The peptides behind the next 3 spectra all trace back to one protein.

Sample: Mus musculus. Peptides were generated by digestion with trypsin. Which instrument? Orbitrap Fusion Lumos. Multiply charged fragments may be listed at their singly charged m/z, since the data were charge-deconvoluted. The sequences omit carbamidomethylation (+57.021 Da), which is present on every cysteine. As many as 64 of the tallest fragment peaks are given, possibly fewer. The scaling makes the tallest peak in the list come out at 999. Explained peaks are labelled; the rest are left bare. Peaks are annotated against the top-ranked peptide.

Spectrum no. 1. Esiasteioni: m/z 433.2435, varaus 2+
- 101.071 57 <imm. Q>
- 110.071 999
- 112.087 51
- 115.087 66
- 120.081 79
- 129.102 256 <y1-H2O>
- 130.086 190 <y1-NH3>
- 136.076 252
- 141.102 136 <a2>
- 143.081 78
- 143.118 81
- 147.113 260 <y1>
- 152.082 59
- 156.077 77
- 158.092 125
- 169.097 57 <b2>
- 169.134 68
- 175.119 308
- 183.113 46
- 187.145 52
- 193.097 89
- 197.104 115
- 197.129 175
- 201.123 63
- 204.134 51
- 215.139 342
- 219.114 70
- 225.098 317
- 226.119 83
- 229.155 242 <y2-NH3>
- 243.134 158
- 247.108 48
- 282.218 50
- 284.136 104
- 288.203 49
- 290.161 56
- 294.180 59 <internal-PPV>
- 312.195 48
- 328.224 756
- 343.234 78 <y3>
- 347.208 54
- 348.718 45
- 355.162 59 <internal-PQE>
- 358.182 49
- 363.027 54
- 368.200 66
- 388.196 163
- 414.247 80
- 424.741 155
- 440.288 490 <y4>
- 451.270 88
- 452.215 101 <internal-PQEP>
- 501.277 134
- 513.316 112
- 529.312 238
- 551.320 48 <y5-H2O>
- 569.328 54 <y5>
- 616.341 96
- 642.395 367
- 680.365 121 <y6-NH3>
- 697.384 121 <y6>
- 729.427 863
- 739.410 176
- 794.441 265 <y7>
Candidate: APQEPPVK
Est. probability: 0.99
Runners-up: none found

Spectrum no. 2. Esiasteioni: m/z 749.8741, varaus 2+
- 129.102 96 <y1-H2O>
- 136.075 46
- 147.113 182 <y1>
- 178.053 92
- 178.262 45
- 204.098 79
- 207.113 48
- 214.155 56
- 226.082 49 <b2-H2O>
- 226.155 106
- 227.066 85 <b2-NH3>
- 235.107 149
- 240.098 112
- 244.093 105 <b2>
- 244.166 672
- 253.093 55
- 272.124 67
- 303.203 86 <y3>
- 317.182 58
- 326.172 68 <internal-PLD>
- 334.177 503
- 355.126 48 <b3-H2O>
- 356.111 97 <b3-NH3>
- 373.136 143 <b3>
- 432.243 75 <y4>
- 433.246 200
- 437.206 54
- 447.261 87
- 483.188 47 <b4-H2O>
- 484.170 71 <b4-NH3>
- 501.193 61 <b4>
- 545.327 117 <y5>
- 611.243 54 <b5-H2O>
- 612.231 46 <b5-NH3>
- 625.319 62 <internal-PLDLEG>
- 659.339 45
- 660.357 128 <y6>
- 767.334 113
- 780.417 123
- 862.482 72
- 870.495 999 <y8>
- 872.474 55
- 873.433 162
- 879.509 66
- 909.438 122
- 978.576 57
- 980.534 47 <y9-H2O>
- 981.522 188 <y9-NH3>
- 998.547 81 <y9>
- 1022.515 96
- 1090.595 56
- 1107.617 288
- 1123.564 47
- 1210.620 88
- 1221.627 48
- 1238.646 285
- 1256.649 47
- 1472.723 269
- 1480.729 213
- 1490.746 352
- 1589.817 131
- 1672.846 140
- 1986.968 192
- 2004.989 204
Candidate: QDEQQPLDLEGVK
Est. probability: 0.99
Runners-up: none found

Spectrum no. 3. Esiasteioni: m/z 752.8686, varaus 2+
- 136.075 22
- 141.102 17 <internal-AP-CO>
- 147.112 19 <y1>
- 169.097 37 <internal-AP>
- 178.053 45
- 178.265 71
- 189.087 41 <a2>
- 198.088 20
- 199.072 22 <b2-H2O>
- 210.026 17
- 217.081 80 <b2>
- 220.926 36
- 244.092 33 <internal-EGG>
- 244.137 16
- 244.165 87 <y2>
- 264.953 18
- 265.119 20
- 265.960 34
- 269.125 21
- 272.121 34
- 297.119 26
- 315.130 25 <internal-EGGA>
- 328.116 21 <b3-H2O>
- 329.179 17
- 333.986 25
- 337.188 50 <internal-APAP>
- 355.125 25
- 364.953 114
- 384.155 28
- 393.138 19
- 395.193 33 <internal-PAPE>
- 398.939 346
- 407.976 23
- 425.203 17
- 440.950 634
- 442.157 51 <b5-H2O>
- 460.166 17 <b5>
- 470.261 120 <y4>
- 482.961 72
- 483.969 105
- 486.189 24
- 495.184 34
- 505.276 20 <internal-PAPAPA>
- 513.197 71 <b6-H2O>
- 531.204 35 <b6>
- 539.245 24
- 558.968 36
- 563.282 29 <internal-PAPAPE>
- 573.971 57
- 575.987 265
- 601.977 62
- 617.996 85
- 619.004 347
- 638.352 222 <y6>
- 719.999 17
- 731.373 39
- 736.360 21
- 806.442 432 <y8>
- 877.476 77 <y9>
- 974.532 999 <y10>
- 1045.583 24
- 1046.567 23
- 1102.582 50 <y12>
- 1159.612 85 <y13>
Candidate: SEEGGAPAPAPAPEPK
Est. probability: 0.99
Runners-up: none found

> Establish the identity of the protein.
Histone-lysine N-methyltransferase 2A (Kmt2a, P55200).